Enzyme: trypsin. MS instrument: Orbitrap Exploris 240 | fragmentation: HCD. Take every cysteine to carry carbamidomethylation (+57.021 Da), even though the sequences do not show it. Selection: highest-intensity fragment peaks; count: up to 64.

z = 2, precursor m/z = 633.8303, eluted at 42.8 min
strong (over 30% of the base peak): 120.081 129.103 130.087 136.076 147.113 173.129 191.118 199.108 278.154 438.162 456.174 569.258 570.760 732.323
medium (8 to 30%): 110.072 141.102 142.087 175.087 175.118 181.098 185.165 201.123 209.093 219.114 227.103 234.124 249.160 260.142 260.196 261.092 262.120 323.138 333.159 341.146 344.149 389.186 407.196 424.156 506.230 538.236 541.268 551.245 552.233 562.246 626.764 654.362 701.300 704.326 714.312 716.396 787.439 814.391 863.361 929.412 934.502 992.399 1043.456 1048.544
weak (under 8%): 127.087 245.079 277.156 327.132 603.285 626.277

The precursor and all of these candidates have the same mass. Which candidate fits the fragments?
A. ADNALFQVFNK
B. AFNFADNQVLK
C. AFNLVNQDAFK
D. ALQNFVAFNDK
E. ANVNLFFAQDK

Candidate B, AFNFADNQVLK.

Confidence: confident, 99%
Peak annotations: 147.11 = y1 | 260.20 = y2 | 716.40 = y6 | 787.44 = y7 | 934.50 = y8 | 1048.54 = y9 | 219.11 = b2 | 333.16 = b3 | 129.10 = y1-H2O | 130.09 = y1-NH3 | 191.12 = a2 | 120.08 = imm. F